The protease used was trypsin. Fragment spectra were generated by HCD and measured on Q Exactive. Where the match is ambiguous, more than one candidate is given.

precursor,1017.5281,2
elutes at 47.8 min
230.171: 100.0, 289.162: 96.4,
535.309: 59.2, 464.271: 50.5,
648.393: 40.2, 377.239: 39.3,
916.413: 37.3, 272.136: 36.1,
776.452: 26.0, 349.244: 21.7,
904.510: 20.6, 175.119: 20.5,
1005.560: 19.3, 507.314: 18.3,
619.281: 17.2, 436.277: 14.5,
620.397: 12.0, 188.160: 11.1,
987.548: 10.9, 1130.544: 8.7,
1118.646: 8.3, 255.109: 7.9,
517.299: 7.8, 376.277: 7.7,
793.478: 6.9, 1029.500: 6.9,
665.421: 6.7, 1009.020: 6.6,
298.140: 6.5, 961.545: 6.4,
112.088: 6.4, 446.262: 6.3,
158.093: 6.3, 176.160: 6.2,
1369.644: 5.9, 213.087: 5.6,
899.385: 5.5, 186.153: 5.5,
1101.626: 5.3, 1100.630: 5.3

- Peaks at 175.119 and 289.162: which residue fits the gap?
  The residue matching the gap of 114.043 is asparagine (N), residue mass 114.043.

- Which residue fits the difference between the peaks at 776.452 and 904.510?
  The residue mass of glutamine (Q) is 128.059, which matches the gap of 128.058.

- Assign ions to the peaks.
  R-NH3 immonium 112.088; y1-NH3 158.093; y1 175.119; cleaved tag 230.171; y2-NH3 272.136; y2 289.162; internal PAE 298.140; a1 349.244; b1 377.239; a2 436.277; b2-H2O 446.262; b2 464.271; a3 507.314; b3-H2O 517.299; b3 535.309; y5 619.281; a4 620.397; b4 648.393; b5 776.452; y8-NH3 899.385; b6 904.510; y8 916.413; b7-H2O 987.548; b7 1005.560; parent-NH3++ 1009.020; y9 1029.500; b8-H2O 1100.630; b8-NH3 1101.626; b8 1118.646; y10 1130.544; y12-NH3 1369.644

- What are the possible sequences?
  [+229.1629]-FSALQQTLPAENTDNR, probability 0.99